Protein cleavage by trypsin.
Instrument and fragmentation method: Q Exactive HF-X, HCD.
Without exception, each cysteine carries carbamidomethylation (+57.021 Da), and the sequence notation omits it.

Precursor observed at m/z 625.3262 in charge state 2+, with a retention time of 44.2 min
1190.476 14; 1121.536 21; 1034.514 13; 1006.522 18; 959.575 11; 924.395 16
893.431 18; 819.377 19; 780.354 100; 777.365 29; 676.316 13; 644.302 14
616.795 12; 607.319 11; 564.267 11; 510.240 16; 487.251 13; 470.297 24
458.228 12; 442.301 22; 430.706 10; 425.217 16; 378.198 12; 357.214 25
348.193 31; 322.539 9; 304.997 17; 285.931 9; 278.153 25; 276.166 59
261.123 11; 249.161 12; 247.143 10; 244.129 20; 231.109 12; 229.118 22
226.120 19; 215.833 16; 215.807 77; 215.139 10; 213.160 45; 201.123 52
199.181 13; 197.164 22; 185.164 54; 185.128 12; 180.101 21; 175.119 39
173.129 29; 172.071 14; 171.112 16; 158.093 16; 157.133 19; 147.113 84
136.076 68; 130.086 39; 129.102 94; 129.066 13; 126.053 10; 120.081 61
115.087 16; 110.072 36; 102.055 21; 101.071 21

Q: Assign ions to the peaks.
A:
175.119,y1+ +R
276.166,y2+ +T
780.354,y6+
893.431,y7+ +L
1006.522,y8+ +I
1121.536,y9+ +D
244.129,b2+ +KD
357.214,b3+ +I
470.297,b4+ +L
158.093,y1-NH3+
226.120,b2-H2O+
442.301,a4+
102.055,imm(E)
136.076,imm(Y)

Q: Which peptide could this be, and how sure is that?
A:
  KDILPYEDTR (very high, 99%)

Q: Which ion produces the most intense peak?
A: mz=780.354; ion=y6+; description=the last 6 residues (PYEDTR), charge 1+

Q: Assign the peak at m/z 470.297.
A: m/z 470.297 is assigned as b4+, that is, the first 4 residues (KDIL), charge 1+.